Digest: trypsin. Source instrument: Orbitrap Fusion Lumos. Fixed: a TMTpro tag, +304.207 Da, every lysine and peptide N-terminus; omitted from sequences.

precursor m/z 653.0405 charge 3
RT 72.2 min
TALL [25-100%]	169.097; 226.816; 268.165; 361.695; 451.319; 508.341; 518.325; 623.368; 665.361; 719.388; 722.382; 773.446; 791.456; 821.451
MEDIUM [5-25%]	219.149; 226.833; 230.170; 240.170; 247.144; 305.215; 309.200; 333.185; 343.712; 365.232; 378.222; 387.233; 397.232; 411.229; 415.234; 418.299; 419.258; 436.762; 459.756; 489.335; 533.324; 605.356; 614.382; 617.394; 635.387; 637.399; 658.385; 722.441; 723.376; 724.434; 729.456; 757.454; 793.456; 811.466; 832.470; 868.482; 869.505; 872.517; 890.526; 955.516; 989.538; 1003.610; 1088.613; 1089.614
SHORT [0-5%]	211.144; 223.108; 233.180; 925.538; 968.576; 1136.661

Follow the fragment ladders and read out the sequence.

Precursor (3+) at m/z 653.0405: neutral mass 1956.100 Da.

With water plus a proton (19.018) as the starting point, the y ladder from the C-terminus reads:
y1 451.319: +432.301 = K(+304.21)
y2 508.341: +57.022 = G
y3 623.368: +115.027 = perhaps D
y4 722.441: +99.073 = V
y5 869.505: +147.064 = F
y6 968.576: +99.071 = V
y8 1136.661: +168.085 = possibly A + P (order not shown)
Beyond the last y ion, up to the whole peptide (MH+): 820.45 = a gap, not read here

The b series goes from the N-terminus, and its starting value is a proton (1.007):
b1 419.258: +418.251 = N with the terminal +304.21
b2 518.325: +99.067 = V
b3 665.361: +147.036 = M(+15.99)
b4 722.382: +57.021 = G
b5 821.451: +99.069 = V
b7 989.538: +168.087 = possibly A + P (order not shown)
b8 1088.613: +99.075 = V

Result: NVM(+15.99)GV<gap 168.087>VFV<gap 115.027>GK, incomplete where a mass is shown.

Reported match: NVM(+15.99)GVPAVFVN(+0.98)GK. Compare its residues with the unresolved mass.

Gap 168.087 -> PA (168.090)
Gap 115.027 -> N(+0.98) (115.027)
Whole peptide: calculated 1956.100 Da, measured 1956.100.

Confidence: near certain, 99%
Peaks accounted for: 169.097: internal-PA, 219.149: internal-VF-CO, 247.144: internal-VF, 268.165: internal-VPA, 305.215: cleaved tag, 415.234: internal-PAVF, 419.258: b1, 451.319: y1, 508.341: y2, 518.325: b2, 605.356: y3-H2O, 623.368: y3, 658.385: b4-CH4SO, 665.361: b3, 722.382: b4, 722.441: y4, 757.454: b5-CH4SO, 793.456: a5, 821.451: b5, 869.505: y5, 925.538: b7-CH4SO, 968.576: y6, 989.538: b7, 1088.613: b8, 1136.661: y8